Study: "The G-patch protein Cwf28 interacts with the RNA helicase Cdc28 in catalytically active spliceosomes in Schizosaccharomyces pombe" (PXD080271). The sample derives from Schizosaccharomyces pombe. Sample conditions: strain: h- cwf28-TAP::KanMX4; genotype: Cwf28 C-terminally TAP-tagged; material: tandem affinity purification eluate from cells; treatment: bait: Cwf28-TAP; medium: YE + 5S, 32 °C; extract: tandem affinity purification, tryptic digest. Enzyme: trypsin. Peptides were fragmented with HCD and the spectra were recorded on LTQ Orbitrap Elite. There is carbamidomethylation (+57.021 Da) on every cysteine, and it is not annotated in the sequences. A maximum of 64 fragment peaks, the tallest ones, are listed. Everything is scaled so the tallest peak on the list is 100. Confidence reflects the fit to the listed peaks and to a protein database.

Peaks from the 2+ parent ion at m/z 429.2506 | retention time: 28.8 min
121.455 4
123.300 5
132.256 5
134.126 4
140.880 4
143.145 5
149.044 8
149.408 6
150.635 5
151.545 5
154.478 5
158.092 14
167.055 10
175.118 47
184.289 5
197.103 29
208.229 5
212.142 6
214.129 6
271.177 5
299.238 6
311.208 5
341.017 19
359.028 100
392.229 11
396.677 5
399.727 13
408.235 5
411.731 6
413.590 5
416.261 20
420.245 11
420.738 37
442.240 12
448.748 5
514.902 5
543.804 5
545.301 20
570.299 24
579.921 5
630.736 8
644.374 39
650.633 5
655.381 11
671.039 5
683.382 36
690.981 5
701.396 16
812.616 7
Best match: GRVEQLR
Assignment confidence: almost certain
Modifications: none | Molecular formula: C35H64N14O11 | Calculated monoisotopic mass: 856.4879 Da | Error: -1.5 ppm | Matched intensity: 49% | Bonds covered: 5 of 6 | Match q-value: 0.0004 | Source protein: Elongator complex protein 3 (elp3, O14023) | Protein positions: 147-153 | Taxon: Schizosaccharomyces pombe | Precursor neutral mass: 856.487 Da | Order not fixed by the main ion series: G1-R2
Marked peaks: y1-NH3 = 158.092 | y1 = 175.118 | b2-NH3 = 197.103 | b2 = 214.129 | y2-NH3 = 271.177 | y6-NH3++ = 392.229 | y3 = 416.261 | precursor-H2O++ = 420.245 | precursor-NH3++ = 420.738 | b4 = 442.240 | y4 = 545.301 | b5 = 570.299 | y5 = 644.374 | b6 = 683.382